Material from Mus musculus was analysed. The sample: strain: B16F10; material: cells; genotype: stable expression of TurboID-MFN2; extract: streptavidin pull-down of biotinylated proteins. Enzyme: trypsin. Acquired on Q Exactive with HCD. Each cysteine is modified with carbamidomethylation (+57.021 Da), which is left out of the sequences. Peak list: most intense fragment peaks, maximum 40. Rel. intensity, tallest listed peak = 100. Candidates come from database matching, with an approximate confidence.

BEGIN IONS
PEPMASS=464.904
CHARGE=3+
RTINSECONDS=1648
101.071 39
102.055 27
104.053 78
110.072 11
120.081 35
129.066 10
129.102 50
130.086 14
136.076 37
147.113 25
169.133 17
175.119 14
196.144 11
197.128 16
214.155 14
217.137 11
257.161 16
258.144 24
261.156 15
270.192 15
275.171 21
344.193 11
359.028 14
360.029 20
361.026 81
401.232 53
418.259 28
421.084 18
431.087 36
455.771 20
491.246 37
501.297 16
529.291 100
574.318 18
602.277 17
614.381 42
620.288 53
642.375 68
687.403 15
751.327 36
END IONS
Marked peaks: 147.113 is y1 +K | 275.171 is y2 +Q | 491.246 is y4 +SE | 620.288 is y5 +E | 751.327 is y6 +M | 270.192 is b2 +RL | 401.232 is b3 +M | 529.291 is b4 +Q | 642.375 is b5 +L | 129.102 is y1-18 | 130.086 is y1-17 | 257.161 is y2-18 | 258.144 is y2-17 | 602.277 is y5-18 | 501.297 is a4 | 614.381 is a5 | 101.071 is immonium Q | 102.055 is immonium E | 104.053 is immonium M
Interpretation: RLMQLMESEQK (prob. 0.99)
PTMs: none
Monoisotopic mass: 1391.6901 Da
Protein match: Kinectin (Ktn1, Q61595)
Protein positions: 552-562
Peptide ends: one end was not made by the enzyme
Residues the ladder does not order: R1-L2, S8-E9